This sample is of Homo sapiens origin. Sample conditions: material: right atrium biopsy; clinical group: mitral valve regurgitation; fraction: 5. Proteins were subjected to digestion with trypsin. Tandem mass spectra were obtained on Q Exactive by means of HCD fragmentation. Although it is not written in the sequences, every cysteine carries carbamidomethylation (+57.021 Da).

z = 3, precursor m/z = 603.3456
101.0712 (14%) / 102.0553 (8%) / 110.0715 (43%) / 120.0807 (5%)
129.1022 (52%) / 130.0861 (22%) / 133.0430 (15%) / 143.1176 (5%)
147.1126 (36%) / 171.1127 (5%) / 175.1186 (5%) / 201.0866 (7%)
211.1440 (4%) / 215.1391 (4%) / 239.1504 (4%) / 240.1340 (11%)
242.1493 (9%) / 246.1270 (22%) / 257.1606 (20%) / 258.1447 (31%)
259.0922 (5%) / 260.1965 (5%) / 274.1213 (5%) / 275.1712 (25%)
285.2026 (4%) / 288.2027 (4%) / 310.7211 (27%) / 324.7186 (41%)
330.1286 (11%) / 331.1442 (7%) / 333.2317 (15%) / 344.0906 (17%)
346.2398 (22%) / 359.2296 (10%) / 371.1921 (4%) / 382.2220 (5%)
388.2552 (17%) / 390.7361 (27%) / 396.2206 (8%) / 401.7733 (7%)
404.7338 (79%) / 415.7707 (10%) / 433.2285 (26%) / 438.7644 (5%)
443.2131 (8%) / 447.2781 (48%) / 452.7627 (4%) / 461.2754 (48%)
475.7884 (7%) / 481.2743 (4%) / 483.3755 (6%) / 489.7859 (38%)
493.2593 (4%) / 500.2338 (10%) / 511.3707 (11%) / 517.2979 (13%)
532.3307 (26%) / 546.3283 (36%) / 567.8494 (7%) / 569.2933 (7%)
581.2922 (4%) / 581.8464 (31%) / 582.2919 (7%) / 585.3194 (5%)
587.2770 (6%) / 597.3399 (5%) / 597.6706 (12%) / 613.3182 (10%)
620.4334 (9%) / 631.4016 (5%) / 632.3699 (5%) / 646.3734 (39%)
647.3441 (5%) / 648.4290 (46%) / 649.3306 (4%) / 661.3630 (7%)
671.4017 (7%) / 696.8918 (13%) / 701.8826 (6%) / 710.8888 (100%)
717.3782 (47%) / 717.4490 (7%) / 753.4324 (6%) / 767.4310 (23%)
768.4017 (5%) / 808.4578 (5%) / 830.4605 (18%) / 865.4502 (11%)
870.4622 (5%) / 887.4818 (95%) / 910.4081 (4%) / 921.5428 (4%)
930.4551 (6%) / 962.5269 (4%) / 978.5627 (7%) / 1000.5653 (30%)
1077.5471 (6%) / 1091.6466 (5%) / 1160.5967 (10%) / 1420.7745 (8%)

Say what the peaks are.
| m/z | ion |
|---|---|
| 147.1126 | y1 |
| 275.1712 | y2 |
| 388.2552 | y3 |
| 517.2979 | y4 |
| 717.3782 | y6 |
| 830.4605 | y7 |
| 887.4818 | y8 |
| 1000.5653 | y9 |
| 1160.5967 | y10 |
| 649.3306 | y11^2 |
| 285.2026 | b2 |
| 511.3707 | b4 |
| 648.4290 | b5 |
| 324.7186 | b5^2 |
| 808.4578 | b6 |
| 404.7338 | b6^2 |
| 921.5428 | b7 |
| 461.2754 | b7^2 |
| 978.5627 | b8 |
| 489.7859 | b8^2 |
| 1091.6466 | b9 |
| 546.3283 | b9^2 |
| 581.8464 | b10^2 |
| 646.3734 | b11^2 |
| 1420.7745 | b12 |
| 710.8888 | b12^2 |
| 767.4310 | b13^2 |
| 129.1022 | y1-H2O |
| 130.0861 | y1-NH3 |
| 257.1606 | y2-H2O |
| 258.1447 | y2-NH3 |
| 870.4622 | y8-NH3 |
| 631.4016 | b5-NH3 |
| 396.2206 | b6-NH3^2 |
| 452.7627 | b7-NH3^2 |
| 481.2743 | b8-NH3^2 |
| 701.8826 | b12-H2O^2 |
| 483.3755 | a4 |
| 620.4334 | a5 |
| 597.3399 | p-H2O^3 |
| 597.6706 | p-NH3^3 |
| 143.1176 | internal-LG-CO |
| 171.1127 | internal-LG |
| 201.0866 | internal-AE |
| 242.1493 | internal-IQ |
| 246.1270 | internal-CL-CO |
| 259.0922 | internal-EE |
| 274.1213 | internal-CL |
| 330.1286 | internal-AEE |
| 331.1442 | internal-CLG |
| 371.1921 | internal-EIQ |
| 443.2131 | internal-LAEE |
| 500.2338 | internal-EEIQ |
| 101.0712 | imm. Q |
| 102.0553 | imm. E |
| 110.0715 | imm. H |
| 133.0430 | imm. C(cam) |

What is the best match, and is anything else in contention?
KRILHCLGLAEEIQK
Match confidence: 99%
Could also be: none in contention

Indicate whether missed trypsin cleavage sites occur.
Yes; the enzyme missed 2, after K1 and R2.